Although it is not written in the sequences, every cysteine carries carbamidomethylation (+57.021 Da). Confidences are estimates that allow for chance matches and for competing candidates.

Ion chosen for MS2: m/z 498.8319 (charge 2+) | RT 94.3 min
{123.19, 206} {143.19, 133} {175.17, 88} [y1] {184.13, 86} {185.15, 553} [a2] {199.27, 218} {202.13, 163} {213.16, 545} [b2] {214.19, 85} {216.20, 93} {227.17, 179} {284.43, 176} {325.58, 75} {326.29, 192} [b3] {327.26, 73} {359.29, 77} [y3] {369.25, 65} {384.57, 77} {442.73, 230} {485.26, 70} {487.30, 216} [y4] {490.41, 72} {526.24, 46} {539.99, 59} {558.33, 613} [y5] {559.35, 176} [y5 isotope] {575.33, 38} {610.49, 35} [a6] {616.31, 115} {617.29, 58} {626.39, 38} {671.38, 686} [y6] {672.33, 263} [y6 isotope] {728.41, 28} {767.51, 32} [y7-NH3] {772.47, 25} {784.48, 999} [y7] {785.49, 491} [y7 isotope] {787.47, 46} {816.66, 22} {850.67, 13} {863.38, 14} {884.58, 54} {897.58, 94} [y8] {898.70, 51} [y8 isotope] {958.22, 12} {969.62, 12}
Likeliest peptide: VLLLAQLAR (0.99)
Monoisotopic mass: 995.6492 Da
Share of listed intensity explained: 66%
Cleavages seen: 7 of 8
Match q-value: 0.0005
Order taken from the database: L7-A8

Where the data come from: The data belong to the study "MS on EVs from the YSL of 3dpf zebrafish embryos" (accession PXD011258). The material is from Danio rerio. The study characterises extracellular vesicles (exosomes) in zebrafish using CD63-pHluorin as a marker. EVs from cultured zebrafish fibroblasts were profiled first. Then EVs from dissociated 3 dpf embryos expressing CD63-pHluorin in the yolk syncytial layer were enriched by GFP-trap and compared with a background pull-down from non-expressing control embryos. Sample details: material: extracellular vesicles. Enzyme: trypsin. Fragmentation: HCD; instrument: LTQ Orbitrap. Fragments were measured at unit resolution, so match them within 0.5 m/z.